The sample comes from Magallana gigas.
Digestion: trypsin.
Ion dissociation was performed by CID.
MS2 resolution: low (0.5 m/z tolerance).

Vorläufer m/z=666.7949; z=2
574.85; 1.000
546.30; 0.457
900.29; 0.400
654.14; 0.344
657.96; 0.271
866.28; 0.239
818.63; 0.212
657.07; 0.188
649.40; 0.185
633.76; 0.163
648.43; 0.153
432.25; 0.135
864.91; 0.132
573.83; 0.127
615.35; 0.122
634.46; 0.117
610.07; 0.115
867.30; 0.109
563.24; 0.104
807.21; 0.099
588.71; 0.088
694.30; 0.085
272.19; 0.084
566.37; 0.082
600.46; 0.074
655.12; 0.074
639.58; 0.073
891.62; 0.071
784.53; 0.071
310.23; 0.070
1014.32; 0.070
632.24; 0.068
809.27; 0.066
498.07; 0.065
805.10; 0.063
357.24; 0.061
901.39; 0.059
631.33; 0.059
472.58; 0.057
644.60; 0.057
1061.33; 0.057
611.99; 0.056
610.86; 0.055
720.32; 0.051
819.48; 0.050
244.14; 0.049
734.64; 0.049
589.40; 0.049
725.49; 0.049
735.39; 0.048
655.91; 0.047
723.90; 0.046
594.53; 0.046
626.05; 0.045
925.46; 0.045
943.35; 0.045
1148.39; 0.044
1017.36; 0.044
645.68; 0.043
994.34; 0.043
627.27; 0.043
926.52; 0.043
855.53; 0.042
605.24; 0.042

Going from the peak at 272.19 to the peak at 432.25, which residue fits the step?
They sit 160.06 apart, and that matches cysteine (C) with carbamidomethylation (residue mass 160.03).

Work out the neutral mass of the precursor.
Mass (neutral) 1331.575 Da, computed as (m/z − 1.00728) × 2.

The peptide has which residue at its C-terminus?
That is arginine (R).

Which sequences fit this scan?
1) LAGPQGDMMC(cam)PR 0.99

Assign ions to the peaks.
y10(2+) (574.85); y9(2+) (546.30); parent-H2O(2+) (657.96); y7 (866.28); y3 (432.25); y7 iso1 (867.30); y4 (563.24); y5 (694.30); y2 (272.19); y6 (809.27); b9 (901.39); b10 (1061.33); y10 (1148.39); y8 (994.34)

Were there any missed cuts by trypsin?
No missed cleavages.

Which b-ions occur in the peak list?
b9 and b10.